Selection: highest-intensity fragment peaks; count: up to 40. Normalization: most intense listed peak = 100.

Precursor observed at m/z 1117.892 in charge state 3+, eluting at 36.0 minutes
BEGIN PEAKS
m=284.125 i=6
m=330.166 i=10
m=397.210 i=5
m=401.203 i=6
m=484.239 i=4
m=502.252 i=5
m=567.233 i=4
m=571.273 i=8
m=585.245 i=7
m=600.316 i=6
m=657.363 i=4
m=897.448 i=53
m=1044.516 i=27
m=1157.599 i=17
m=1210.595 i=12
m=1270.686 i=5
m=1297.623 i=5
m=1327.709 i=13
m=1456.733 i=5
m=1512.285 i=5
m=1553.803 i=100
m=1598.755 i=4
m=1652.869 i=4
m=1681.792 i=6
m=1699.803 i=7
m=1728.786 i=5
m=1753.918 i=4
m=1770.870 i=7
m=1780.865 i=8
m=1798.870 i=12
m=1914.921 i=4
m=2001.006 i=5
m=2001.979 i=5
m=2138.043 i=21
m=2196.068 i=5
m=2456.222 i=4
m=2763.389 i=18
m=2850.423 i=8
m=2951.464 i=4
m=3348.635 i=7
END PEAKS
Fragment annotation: int. PEG = 284.13; b(3) = 330.17; int. PEGL = 397.21; b(4) = 401.20; b(5)-H2O = 484.24; b(5) = 502.25; b(6)-H2O = 571.27; y(4) = 600.32; int. PEGLLF = 657.36; y(7) = 897.45; y(8) = 1044.52; y(9) = 1157.60; y(10) = 1270.69; y(11) = 1327.71; y(13) = 1553.80; b(15) = 1598.76; y(14) = 1652.87; b(16)-H2O = 1681.79; b(16) = 1699.80; y(15) = 1753.92; a(17) = 1770.87; b(17)-H2O = 1780.87; b(17) = 1798.87; y(18) = 2138.04; y(24) = 2763.39; y(25) = 2850.42; y(26) = 2951.46
Possible identities:
1. SLEATSPLSAEKHSC[+57.0215]TVPEGLLFPAEYYVR (prob. 99%)
Mods: carbamidomethylation on C15; Monoisotopic mass: 3350.6493 Da; Bond coverage: 14 of 29; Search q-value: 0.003; Protein match: Partner and localizer of BRCA2 (PALB2, Q86YC2); Measured neutral mass: 3350.654 Da; Termini: one end was not made by the enzyme; Stretches of unproven order: S1-E3, P7-K12, H13-C15, P18-E19, P24-E26, Y27-R30

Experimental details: The origin of the sample is Homo sapiens. The proteins underwent trypsin digestion. Instrument used: Q Exactive. Fragmentation used: HCD.